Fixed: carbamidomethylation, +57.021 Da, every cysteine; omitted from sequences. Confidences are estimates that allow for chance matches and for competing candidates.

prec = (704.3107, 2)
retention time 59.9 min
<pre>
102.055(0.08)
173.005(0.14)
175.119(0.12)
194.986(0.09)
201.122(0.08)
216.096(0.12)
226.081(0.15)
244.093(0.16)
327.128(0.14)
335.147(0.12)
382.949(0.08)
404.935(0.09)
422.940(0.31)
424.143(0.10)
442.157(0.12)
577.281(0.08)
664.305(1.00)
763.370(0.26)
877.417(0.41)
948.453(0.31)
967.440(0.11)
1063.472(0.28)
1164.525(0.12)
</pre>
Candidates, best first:
1) ENTDANVSEICR - secure
Elemental formula: C54H90N18O24S; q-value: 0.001; Source protein: DUF305 domain-containing protein (THAPSDRAFT_bd1757, B8LE04); Neutral mass: 1406.607 Da; Order not shown by the fragments: E1-N2, E9-I10
Explained peaks: 175.119 [y1+], 335.147 [y2+], 577.281 [y4+], 664.305 [y5+], 763.370 [y6+], 877.417 [y7+], 948.453 [y8+], 1063.472 [y9+], 1164.525 [y10+], 244.093 [b2+], 226.081 [b2-H2O+], 327.128 [b3-H2O+], 442.157 [b4-H2O+], 102.055 [a1+], 216.096 [a2+]

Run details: Cleavage enzyme: trypsin. Note that the instrument was Q Exactive.